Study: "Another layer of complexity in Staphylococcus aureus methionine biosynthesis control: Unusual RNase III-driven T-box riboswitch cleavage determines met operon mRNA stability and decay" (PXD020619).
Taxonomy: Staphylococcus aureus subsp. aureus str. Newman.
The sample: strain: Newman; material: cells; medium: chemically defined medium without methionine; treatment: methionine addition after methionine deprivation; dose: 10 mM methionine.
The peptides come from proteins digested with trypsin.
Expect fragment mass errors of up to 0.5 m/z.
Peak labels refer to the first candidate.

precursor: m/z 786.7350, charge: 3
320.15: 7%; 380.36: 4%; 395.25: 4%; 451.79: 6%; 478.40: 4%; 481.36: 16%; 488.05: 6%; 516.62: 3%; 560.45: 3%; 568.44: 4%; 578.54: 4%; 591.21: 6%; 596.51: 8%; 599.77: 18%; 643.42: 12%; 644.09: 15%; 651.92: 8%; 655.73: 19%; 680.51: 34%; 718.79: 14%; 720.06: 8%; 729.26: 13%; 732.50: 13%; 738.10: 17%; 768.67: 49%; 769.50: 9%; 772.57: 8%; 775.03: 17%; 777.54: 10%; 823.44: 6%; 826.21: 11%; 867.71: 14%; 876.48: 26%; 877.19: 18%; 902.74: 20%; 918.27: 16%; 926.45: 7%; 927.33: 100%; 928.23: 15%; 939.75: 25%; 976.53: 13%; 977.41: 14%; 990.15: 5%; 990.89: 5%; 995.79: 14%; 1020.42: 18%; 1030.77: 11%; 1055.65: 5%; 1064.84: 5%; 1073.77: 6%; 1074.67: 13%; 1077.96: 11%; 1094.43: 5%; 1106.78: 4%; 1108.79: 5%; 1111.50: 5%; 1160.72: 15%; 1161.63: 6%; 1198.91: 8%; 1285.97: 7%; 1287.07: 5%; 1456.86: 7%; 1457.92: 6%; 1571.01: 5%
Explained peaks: 927.33 = y19^2 | 768.67 = y16^2 | 680.51 = y21^3 or a7 | 876.48 = y18^2 | 939.75 = b19^2 | 902.74 = y9 | 599.77 = y13^2 | 1020.42 = y21^2 | 738.10 = y23^3 | 481.36 = y5 | 918.27 = y19-H2O^2 | 1160.72 = b11 | 867.71 = y18-H2O^2 | 976.53 = y20^2 | 729.26 = b15^2 | 732.50 = y7 | 643.42 = y14^2 | 1077.96 = y22^2 | 1030.77 = y11 | 826.21 = y17^2 | 720.06 = b15-H2O^2 | 772.57 = y8-NH3 | 1198.91 = y13 | 596.51 = y6 | 320.15 = b3 | 1456.86 = b15 | 1285.97 = y14 | 1161.63 = b11+i | 1073.77 = b10 | 1457.92 = b15+i | 451.79 = y9^2 | 823.44 = b8 | 990.15 = b20^2 | 1287.07 = y14+i | 1055.65 = b10-H2O | 395.25 = y8^2 | 578.54 = y6-H2O | 380.36 = y4
Putative IDs:
#1 FGDSVTTDHISPAGAIGK[+8.0142]DTPAGK[+8.0142] (99%)
Modifications: a heavy SILAC label on K18 and a heavy SILAC label on K24
Elemental formula: C89[13C]12H160N24[15N]4O36
Precursor mass error: -0.1 ppm
Source protein: Aconitate hydratase A (acnA, P63433)
Organism: Staphylococcus aureus